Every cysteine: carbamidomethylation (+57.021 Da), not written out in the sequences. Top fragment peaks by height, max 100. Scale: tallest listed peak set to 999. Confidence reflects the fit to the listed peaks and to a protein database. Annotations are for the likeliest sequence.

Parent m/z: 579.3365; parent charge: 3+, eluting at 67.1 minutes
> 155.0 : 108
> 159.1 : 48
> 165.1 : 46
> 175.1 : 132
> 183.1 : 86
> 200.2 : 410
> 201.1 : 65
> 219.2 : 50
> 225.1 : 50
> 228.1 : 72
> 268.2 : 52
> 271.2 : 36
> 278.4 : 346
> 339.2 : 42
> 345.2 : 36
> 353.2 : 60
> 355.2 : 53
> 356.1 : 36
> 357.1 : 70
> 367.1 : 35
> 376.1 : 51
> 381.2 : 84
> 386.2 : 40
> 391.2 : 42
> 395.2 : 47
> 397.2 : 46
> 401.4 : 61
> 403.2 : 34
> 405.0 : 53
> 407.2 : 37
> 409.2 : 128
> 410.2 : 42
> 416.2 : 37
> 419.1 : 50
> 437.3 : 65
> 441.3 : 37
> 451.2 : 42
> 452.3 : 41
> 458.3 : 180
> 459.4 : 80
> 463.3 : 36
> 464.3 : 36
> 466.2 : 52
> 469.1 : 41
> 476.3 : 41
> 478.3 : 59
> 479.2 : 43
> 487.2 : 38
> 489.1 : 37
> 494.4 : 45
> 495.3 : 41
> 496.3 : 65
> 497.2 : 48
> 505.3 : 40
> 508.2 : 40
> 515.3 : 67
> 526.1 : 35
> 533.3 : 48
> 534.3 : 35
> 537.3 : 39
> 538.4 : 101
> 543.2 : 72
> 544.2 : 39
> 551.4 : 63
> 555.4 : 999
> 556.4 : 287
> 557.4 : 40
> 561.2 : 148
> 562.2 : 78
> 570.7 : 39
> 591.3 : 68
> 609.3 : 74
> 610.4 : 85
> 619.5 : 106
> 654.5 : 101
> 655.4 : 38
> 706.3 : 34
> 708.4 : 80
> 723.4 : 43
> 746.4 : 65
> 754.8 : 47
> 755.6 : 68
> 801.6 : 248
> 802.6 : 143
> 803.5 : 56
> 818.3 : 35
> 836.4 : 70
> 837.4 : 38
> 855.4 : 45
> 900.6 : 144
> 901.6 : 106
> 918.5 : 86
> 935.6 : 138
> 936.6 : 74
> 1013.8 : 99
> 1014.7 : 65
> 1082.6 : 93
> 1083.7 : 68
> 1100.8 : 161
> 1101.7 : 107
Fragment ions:
y1: 175.1
y4: 458.3
y5: 555.4
y5++: 278.4
y6: 654.5
y7: 801.6
y8: 900.6
y9: 1013.8
y10: 1100.8
y11++: 619.5
b2: 228.1
b7: 723.4
b8: 836.4
b9: 935.6
b10: 1082.6
b11++: 591.3
y2-NH3: 271.2
y5-H2O: 537.3
y5-NH3: 538.4
y11-H2O++: 610.4
b7-NH3: 706.3
b9-NH3: 918.5
a2: 200.2
y5 isotope: 556.4
y6 isotope: 655.4
y7 isotope: 802.6
b8 isotope: 837.4
y8 isotope: 901.6
b9 isotope: 936.6
y9 isotope: 1014.7
y10 isotope: 1101.7
Call: NLN[+0.9840]GVHSLVFVPGLLR (confidence 90%)
Calculated mass: 1734.9781 Da; Mass error: +5.5 ppm; Explained intensity: 56%; Observed mass: 1734.988 Da

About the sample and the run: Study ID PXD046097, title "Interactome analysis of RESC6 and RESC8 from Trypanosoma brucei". The sample originates from Trypanosoma brucei. Recorded for this sample: strain: procyclic form 29-13; material: mitochondrial extract; extract: streptavidin pulldown of biotinylated proteins; genotype: RESC6-TurboID, RESC14 RNAi. Protease used: trypsin. Which instrument and fragmentation? Orbitrap Fusion Lumos and HCD. Fragments were measured at unit resolution, so match them within 0.5 m/z.